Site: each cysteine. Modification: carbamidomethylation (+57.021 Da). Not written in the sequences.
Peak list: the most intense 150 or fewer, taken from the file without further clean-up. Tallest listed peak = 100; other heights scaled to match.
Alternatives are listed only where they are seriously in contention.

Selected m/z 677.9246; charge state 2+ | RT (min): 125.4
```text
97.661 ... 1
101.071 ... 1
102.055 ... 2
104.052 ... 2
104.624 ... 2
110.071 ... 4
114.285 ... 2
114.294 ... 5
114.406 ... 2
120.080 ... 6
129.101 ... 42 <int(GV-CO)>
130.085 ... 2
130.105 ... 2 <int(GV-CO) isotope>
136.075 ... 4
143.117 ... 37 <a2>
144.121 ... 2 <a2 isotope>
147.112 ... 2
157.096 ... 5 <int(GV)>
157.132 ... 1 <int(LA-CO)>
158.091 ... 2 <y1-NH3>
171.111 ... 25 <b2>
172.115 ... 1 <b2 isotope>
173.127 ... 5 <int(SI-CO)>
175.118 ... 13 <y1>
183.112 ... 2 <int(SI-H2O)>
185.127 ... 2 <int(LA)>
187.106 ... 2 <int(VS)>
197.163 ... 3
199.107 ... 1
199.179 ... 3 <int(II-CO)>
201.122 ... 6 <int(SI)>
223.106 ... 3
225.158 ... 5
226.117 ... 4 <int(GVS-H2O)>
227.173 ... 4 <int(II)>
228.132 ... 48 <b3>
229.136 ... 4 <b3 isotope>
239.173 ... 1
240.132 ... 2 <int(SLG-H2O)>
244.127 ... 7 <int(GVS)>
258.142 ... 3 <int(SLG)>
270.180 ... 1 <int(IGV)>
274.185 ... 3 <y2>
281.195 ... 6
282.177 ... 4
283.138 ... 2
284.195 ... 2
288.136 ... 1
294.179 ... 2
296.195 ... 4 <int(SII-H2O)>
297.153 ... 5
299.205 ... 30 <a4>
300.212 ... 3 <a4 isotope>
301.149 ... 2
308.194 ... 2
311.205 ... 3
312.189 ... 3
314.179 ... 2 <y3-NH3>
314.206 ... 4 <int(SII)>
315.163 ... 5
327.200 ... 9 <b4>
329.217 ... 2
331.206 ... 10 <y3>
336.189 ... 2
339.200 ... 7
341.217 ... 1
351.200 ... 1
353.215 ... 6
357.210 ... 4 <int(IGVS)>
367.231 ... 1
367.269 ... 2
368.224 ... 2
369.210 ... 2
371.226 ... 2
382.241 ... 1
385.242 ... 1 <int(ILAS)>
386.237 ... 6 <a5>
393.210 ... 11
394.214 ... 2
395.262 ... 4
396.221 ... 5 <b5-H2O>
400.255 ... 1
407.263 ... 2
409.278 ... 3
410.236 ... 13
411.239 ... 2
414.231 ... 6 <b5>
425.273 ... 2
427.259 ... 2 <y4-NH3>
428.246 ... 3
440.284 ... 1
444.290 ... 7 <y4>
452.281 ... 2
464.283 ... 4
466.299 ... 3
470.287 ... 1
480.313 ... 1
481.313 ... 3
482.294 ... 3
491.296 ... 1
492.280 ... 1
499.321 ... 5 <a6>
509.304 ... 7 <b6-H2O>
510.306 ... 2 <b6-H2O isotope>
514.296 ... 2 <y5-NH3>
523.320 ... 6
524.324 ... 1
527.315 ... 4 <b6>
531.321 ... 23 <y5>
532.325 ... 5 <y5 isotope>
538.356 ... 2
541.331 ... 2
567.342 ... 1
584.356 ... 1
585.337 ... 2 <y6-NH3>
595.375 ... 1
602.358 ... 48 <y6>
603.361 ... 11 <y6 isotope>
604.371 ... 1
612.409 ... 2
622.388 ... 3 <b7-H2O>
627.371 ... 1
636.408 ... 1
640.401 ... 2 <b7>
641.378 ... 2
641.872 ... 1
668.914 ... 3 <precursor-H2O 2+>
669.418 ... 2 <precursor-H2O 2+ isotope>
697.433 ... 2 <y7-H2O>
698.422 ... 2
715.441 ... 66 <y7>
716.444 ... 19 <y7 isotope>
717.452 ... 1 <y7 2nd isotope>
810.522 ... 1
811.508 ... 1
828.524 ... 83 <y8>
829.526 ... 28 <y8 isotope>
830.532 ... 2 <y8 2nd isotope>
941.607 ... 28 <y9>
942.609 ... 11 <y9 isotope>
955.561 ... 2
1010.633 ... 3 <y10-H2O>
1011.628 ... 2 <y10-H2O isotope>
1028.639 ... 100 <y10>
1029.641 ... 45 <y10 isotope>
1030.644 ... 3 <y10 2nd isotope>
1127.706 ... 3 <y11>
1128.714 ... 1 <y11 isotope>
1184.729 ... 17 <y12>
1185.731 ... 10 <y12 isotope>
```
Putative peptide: GIGVSIILASLGVR
Estimated probability: 99%
Mods: none | Molecular formula: C61H111N17O17 | Calculated mass: 1353.8344 Da | Matched intensity: 80% | Measured neutral mass: 1353.835 Da

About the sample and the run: Proteins were proteolysed with trypsin. Instrument: Q Exactive Plus, HCD.